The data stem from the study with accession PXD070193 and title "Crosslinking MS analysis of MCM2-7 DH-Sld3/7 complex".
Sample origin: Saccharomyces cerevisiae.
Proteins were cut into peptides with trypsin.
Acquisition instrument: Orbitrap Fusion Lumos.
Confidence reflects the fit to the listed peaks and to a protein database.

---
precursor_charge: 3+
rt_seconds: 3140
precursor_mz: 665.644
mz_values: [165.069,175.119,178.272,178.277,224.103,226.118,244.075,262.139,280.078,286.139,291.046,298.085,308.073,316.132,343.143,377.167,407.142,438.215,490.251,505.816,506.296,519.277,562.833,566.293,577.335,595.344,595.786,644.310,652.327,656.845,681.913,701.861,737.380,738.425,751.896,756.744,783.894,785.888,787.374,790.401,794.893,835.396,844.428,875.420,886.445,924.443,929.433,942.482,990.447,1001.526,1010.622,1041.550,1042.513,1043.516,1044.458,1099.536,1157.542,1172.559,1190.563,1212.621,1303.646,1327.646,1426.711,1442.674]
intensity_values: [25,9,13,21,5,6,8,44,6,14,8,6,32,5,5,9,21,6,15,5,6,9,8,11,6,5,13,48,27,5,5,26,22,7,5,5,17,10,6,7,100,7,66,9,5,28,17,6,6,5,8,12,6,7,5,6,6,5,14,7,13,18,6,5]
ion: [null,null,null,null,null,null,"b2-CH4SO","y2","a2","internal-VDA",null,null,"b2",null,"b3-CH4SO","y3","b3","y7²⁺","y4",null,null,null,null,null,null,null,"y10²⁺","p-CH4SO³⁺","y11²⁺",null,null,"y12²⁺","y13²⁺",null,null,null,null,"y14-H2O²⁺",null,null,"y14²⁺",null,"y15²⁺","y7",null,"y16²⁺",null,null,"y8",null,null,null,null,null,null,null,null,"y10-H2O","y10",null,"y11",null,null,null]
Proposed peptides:
  M(ox)C(cam)VDAVLSLDRNDLDDK [firm, 99%]
Mods: oxidation on M1 and carbamidomethylation on C2 | Backbone bonds with an ion: 12 of 16 | Protein's organism: Saccharomyces cerevisiae | Measured neutral mass: 1993.910 Da | Stretches of unproven order: S8-L9, R11-D13, D16-K17